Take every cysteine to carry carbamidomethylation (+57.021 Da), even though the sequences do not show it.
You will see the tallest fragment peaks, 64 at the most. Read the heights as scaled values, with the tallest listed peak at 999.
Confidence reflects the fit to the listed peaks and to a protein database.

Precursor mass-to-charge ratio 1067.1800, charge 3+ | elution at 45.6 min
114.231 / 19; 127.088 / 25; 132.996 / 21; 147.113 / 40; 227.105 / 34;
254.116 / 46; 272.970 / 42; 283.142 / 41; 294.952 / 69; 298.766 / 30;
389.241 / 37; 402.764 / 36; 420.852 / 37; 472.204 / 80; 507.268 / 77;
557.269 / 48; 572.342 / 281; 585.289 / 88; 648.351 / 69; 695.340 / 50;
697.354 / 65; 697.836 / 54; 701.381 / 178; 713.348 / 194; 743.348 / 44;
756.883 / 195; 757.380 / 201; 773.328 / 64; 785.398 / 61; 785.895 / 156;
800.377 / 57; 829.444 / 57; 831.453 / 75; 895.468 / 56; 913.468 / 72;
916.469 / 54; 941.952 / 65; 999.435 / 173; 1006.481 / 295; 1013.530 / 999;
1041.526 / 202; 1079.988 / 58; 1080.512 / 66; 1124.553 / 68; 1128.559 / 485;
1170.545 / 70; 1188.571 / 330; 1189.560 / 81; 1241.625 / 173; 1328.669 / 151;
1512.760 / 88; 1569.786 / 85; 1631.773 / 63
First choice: PSTGELQSLQM[Oxidation]PESEGPSSLDPSQEGPTGLK (confidence 90%)
Modified residues: oxidation on M11; Formula: C133H215N35O54S; Monoisotopic mass: 3198.4874 Da; Error: +9.6 ppm; From protein: Sequestosome-1 (SQSTM1, Q13501); Position in protein: 348-378; Observed mass: 3198.518 Da
Peak annotations:
147.113,y1
227.105,internal PE
472.204,b5
507.268,y10 2+
572.342,y6
585.289,b6
695.340,b7-H2O
701.381,y7
713.348,b7
756.883,y15 2+
757.380,y15 2+ isotope
785.398,y16 2+
800.377,b8
829.444,y8
913.468,b9
916.469,y9
1006.481,y20 2+
1013.530,y10
1041.526,b10
1079.988,y21 2+
1128.559,y11
1170.545,b11-H2O
1188.571,b11
1241.625,y12
1328.669,y13
1512.760,y15
1569.786,y16

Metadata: In terms of species, the sample is from Homo sapiens. Method used for fragmentation: HCD.